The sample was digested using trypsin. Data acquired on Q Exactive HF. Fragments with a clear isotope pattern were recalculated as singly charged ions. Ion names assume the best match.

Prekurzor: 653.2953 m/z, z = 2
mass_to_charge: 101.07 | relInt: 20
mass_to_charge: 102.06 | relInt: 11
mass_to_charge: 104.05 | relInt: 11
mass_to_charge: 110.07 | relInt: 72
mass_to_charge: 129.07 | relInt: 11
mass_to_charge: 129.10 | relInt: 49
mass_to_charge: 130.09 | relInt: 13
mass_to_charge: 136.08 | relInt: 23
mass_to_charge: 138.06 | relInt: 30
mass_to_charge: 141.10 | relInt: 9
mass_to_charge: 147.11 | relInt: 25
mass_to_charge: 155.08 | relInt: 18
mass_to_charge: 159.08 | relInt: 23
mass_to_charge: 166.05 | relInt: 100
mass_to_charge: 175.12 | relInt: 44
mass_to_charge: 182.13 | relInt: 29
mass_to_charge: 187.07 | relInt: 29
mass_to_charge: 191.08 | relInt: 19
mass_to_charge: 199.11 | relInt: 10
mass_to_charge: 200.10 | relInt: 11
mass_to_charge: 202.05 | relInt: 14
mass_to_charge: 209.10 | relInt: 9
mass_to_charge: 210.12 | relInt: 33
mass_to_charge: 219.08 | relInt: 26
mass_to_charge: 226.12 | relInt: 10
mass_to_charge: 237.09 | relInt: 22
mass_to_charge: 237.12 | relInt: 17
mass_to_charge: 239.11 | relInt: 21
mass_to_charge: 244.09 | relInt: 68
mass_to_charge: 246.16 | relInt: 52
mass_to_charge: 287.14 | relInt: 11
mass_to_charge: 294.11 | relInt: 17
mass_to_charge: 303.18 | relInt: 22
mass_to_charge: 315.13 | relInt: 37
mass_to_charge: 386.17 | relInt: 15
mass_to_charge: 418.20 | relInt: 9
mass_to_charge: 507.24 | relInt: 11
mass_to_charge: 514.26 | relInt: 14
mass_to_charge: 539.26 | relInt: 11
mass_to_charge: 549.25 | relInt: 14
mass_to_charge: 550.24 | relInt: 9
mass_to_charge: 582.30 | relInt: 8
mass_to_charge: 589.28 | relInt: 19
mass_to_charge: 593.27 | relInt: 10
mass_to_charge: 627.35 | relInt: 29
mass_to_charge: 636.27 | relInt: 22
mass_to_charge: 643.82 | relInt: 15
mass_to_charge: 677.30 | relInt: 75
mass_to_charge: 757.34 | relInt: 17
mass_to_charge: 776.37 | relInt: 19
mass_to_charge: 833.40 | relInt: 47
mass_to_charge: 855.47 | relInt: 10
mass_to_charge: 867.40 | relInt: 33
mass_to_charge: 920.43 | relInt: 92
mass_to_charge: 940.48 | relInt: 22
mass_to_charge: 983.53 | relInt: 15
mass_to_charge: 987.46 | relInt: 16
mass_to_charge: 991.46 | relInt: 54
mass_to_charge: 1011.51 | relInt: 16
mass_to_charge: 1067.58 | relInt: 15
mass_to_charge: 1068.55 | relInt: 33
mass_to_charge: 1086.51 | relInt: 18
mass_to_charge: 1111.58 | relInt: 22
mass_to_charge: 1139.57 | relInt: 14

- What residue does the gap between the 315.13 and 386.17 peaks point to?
  A difference of 71.04 is observed; it matches alanine (A), residue mass 71.04.

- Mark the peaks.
  175.12 → y1
246.16 → y2
418.20 → y4
549.25 → y5
677.30 → y7
776.37 → y8
833.40 → y9
920.43 → y10
991.46 → y11
187.07 → b2
244.09 → b3
315.13 → b4
386.17 → b5
159.08 → a2
287.14 → a4
200.10 → int. AGA
104.05 → Imm-M

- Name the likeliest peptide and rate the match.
  DAGAASGVGAMGDAR (almost certain, 99%)

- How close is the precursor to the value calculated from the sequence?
  We calculate m/z 653.2962, so the error is -1.4 ppm.

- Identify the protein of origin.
  HTH-type transcriptional repressor KstR2 (kstR8, A0ABY3Z6S9), residues 205 to 219.

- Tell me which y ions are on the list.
  y1, y2, y4, y5, y7, y8, y9, y10 and y11.

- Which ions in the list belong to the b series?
  b2, b3, b4 and b5.